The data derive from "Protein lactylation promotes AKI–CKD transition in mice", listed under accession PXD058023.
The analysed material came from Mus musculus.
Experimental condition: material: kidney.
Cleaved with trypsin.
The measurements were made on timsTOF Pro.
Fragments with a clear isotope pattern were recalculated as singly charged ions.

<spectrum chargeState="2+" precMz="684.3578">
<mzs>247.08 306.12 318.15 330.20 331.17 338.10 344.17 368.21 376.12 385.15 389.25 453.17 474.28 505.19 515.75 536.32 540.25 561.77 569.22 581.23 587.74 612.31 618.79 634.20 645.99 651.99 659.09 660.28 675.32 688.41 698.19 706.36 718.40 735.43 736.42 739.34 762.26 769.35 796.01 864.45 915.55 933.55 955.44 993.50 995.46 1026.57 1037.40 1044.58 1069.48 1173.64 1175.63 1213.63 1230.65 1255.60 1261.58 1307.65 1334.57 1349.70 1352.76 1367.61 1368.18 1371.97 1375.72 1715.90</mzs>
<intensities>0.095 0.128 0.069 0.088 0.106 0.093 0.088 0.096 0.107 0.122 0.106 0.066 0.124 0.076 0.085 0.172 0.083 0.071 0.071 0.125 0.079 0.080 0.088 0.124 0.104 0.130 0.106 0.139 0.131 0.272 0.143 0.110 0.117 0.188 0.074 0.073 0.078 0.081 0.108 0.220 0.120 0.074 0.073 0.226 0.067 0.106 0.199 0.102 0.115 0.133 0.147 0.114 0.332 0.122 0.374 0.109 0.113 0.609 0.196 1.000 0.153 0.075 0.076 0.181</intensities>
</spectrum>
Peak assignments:
y9 1230.65
y4 688.41
y8 1173.64
b3-H2O 306.12
b5 581.23
y3 474.28
y6 915.55
y9-NH3 1213.63
y7-H2O 1026.57
y7 1044.58
y2-NH3 344.17
b4 453.17
Candidate peptides:
1. HGEEQVK[+86.0368]IWR (90%)
Calculated monoisotopic mass: 1366.6993 Da
Precursor error: +1.2 ppm
Matched intensity: 19%
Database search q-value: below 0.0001
Taxon: Mus musculus
Measured neutral mass: 1366.701 Da
Residues whose order the peaks leave open: I8-R10